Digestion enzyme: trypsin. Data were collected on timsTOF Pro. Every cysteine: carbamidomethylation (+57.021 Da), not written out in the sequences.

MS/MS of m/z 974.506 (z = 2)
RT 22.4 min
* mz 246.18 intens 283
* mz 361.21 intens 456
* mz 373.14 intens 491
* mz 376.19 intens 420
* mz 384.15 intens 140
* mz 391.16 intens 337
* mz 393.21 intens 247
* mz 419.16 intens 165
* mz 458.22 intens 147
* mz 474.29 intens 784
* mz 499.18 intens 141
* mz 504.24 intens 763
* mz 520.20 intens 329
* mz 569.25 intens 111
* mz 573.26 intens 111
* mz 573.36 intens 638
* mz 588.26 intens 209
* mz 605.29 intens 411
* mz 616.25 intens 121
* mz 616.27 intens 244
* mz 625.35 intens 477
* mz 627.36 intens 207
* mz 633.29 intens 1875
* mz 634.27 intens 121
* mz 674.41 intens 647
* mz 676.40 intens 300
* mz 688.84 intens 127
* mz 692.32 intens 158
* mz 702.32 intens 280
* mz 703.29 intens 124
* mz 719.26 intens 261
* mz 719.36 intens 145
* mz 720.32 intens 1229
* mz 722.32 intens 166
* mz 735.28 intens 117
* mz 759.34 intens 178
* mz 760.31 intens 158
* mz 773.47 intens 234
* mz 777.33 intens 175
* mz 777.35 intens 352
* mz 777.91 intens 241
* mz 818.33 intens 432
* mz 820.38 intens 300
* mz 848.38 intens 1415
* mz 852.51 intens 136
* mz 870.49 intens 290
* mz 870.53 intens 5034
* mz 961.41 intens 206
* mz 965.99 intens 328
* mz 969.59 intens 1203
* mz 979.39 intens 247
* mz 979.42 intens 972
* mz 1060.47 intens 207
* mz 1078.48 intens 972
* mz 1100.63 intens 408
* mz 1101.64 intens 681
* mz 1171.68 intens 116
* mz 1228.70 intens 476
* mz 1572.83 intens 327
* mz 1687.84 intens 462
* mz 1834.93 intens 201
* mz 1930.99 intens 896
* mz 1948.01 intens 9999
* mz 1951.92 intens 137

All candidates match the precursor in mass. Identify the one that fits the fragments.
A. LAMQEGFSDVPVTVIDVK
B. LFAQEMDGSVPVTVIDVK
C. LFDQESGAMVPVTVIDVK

Choice C (LFDQESGAMVPVTVIDVK). The number of matched b and y ions is 14 for A, 12 for B and 22 for C.

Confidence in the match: 0.99
Fragment matches:
246.18: y2+
361.21: y3+
373.14: int. DQE
376.19: b3+
474.29: y4+
504.24: b4+
520.20: int. FDQE
573.36: y5+
605.29: a5+
616.27: b5-NH3+
633.29: b5+
674.41: y6+
692.32: a6+
702.32: b6-H2O+
703.29: b6-NH3+
720.32: b6+
759.34: b7-H2O+
760.31: b7-NH3+
773.47: y7+
777.35: b7+
777.91: y15-H2O++
820.38: a8+
848.38: b8+
852.51: y8-H2O+
870.53: y8+
961.41: b9-H2O+
965.99: p-NH3++
969.59: y9+
979.42: b9+
1060.47: b10-H2O+
1078.48: b10+
1100.63: y10+
1171.68: y11+
1228.70: y12+
1572.83: y15+
1687.84: y16+
1834.93: y17+
1948.01: p+